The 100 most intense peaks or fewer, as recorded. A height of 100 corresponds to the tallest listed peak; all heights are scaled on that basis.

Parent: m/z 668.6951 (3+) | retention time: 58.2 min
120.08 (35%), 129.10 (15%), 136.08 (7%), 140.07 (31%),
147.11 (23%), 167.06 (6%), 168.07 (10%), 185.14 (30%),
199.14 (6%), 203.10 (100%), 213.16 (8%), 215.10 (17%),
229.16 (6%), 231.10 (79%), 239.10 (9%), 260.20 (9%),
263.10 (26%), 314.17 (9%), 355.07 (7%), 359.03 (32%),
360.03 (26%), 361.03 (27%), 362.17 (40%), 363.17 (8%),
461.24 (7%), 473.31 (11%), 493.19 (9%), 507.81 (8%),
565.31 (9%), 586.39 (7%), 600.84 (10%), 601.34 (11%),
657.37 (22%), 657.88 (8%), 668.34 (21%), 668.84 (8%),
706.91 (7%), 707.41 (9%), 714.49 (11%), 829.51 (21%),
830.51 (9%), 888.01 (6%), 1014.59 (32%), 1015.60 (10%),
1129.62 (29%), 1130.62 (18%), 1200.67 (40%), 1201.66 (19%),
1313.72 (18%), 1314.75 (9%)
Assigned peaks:
120.08,Imm-F
129.10,y1-H2O+
147.11,y1+
199.14,int. VV
203.10,a2+
213.16,int. VL
215.10,int. DV
231.10,b2+
260.20,y2+
263.10,int. FD
314.17,int. DVV
362.17,int. FDV
363.17,int. FDV M+1
461.24,int. FDVV
473.31,y4+
493.19,b4+
507.81,y10++
565.31,y11++
586.39,y5+
600.84,y12++
601.34,y12++ M+1
657.37,y13++
657.88,y13++ M+1
706.91,y14++
707.41,y14++ M+1
714.49,y6+
829.51,y7+
830.51,y7+ M+1
1014.59,y10+
1129.62,y11+
1130.62,y11+ M+1
1200.67,y12+
1313.72,y13+
Candidates, best first:
1. TEFDVVLADGGAN[Deamidated]KINVIK (almost certain, 99%)
Modified residues: deamidation on N13
Formula: C89H146N22O30
Calculated mass: 2003.0575 Da
Mass error: +3.0 ppm
Bonds covered: 13 of 18
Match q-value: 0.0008
Species: Brucella abortus
Observed mass: 2003.063 Da
Order not fixed by the main ion series: T1-E2, F3-D4, G10-A12, N16-V17

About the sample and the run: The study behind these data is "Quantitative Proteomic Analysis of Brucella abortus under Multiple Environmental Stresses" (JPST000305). The sample comes from Brucella abortus. Proteolysis: trypsin. What were the spectra measured on? Q Exactive.